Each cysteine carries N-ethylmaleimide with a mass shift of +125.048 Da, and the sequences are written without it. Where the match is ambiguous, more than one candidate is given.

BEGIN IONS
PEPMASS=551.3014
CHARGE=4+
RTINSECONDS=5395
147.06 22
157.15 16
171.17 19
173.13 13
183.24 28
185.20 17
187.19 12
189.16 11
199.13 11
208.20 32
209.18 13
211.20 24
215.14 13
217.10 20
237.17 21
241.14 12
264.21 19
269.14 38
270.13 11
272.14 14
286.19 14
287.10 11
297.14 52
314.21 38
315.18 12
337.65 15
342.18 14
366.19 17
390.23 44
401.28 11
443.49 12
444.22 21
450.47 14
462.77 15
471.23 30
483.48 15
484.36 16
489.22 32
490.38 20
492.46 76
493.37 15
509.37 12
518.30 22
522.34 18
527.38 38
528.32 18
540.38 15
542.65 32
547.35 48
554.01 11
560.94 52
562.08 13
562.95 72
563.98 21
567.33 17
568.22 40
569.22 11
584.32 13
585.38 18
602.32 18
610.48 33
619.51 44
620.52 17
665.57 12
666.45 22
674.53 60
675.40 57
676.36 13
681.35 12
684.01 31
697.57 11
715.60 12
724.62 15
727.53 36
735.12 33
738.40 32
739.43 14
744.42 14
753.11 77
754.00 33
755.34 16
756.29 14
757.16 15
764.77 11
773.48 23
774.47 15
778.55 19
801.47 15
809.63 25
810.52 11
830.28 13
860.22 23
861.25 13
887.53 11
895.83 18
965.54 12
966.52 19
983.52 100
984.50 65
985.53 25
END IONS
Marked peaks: -
Best match: unknown

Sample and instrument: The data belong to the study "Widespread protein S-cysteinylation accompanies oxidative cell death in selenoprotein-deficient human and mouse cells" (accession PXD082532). Species listed for the study: Homo sapiens and Mus musculus. Sample conditions: extract: in-gel tryptic digest. Proteins were digested with trypsin. Acquisition details: instrument Orbitrap Fusion Lumos, fragmentation HCD. Expect fragment mass errors of up to 0.5 m/z.